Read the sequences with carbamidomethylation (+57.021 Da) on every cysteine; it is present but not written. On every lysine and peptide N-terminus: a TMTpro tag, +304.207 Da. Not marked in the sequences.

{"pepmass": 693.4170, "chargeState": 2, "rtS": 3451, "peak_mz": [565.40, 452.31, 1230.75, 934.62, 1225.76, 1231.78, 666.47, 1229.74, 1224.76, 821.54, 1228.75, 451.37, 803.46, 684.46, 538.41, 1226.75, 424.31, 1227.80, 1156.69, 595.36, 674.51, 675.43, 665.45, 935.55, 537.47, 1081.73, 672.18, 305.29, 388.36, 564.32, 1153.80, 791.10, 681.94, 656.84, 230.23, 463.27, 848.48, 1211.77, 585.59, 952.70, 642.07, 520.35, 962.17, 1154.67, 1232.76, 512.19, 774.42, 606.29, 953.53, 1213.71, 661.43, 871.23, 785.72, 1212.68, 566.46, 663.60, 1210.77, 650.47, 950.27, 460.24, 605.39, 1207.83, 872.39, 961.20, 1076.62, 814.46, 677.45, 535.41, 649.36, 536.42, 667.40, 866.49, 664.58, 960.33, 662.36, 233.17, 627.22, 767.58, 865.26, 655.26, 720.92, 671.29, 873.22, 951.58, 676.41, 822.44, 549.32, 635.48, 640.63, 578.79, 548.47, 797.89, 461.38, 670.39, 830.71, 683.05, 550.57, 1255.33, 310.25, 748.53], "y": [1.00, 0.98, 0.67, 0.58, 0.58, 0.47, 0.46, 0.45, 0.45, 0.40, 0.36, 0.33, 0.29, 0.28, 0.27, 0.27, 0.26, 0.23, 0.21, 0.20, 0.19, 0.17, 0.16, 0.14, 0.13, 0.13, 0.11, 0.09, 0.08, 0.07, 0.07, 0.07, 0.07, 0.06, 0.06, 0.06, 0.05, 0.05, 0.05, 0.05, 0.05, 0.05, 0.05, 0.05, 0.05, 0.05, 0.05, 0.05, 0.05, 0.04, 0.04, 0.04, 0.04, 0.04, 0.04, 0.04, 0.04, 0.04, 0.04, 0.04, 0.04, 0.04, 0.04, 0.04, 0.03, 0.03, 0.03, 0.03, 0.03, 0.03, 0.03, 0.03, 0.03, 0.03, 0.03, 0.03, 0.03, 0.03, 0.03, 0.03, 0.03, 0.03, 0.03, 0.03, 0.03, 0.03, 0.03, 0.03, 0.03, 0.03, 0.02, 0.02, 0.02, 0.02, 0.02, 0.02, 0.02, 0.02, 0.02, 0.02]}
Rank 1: FLEPGSK
ID confidence: fairly high
PTMs: only the fixed ones
Formula: C52[13C]14H106N10[15N]4O17
Theoretical neutral mass: 1384.8211 Da
Precursor error: -1.2 ppm
Precursor neutral mass: 1384.819 Da
Order taken from the database: E3-P4
Peak identities:
565.40	b2
452.31	b1
934.62	y6
666.47	a3
821.54	y5
451.37	y1
803.46	y5-H2O
684.46	prec-H2O++
538.41	y2
424.31	a1
595.36	y3
674.51	y4-H2O
537.47	a2
848.48	b5
520.35	y2-H2O
566.46	b2 M+1
822.44	y5 M+1

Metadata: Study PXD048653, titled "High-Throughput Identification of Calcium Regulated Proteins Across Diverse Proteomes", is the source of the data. The sample was obtained from Homo sapiens. Conditions of this sample: strain: HEK293T; material: cell lysate, soluble fraction after heating; treatment: thermal gradient 42-62 °C (PISA); fraction: 2. enzyme=trypsin. Data were collected with CID fragmentation on Orbitrap Eclipse. Fragment m/z values are accurate only to about 0.5.